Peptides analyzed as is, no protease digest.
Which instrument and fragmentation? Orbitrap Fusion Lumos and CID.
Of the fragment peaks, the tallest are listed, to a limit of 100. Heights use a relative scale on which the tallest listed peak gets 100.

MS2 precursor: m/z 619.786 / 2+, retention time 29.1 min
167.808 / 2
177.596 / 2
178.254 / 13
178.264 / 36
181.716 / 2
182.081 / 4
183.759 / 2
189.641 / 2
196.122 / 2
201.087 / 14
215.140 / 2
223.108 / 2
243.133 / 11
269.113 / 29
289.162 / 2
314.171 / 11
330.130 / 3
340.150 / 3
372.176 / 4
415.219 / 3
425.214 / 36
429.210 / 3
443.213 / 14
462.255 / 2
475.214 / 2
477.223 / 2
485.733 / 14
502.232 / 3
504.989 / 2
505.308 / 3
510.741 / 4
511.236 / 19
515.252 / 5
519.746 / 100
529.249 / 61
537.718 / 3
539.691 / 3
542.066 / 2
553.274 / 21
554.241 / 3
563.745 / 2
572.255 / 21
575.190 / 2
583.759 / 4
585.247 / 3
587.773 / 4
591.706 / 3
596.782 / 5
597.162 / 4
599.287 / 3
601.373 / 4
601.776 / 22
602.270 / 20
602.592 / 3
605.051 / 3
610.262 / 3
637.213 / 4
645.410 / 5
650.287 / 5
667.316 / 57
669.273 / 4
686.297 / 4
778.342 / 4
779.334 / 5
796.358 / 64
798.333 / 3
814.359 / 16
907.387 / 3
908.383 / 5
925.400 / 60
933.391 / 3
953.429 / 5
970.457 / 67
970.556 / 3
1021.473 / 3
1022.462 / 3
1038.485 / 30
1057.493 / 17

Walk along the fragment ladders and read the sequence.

Precursor: m/z 619.786; charge: 2+; neutral mass: 1237.557 Da.

y ladder as read from the C-terminus, with water plus a proton (19.018) as the base:
y1 182.081: +163.063 = Y
y2 269.113: +87.032 = S
y3 425.214: +156.101 = R
y4 553.274: +128.060 = Q
y5 667.316: +114.042 = N
y6 796.358: +129.042 = E
y7 925.400: +129.042 = E
y8 1038.485: +113.085 = L/I
Taking the last y ion from MH+ leaves 200.08 = a gap (could be A + E, or C + P, in either order)

b ions: N-terminus first, starting mass one proton (1.007):
b2 201.087: +200.080 = a gap (could be A + E, or C + P, in either order)
b3 314.171: +113.084 = L/I
b4 443.213: +129.042 = E
b5 572.255: +129.042 = E
b6 686.297: +114.042 = N
b7 814.359: +128.062 = Q
b8 970.457: +156.098 = R
b9 1057.493: +87.036 = S
Step from the final b ion to the whole peptide (MH+ - H2O): 163.06 = Y

These steps get as far as [200.080]LEENQRSY, leaving the gaps open. Mass does not tell L from I, so L stands for either.

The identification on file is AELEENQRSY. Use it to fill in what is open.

AE weighs 200.080, for the gap of 200.080.
The whole peptide comes to 1237.557 Da, against 1237.557 measured.

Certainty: 0.99
Assigned peaks:
- 182.081: y1
- 201.087: b2
- 215.140: int(EL-28)
- 243.133: int(EL)
- 269.113: y2
- 314.171: b3
- 372.176: int(ELE)
- 415.219: a4
- 425.214: y3
- 443.213: b4
- 477.223: b8-17^2
- 485.733: b8^2
- 510.741: y8-18^2
- 511.236: y8-17^2
- 519.746: y8^2
- 529.249: b9^2
- 553.274: y4
- 554.241: b5-18
- 572.255: b5
- 650.287: y5-17
- 667.316: y5
- 669.273: b6-17
- 686.297: b6
- 778.342: y6-18
- 779.334: y6-17
- 796.358: y6
- 814.359: b7
- 907.387: y7-18
- 908.383: y7-17
- 925.400: y7
- 953.429: b8-17
- 970.457: b8
- 1038.485: y8
- 1057.493: b9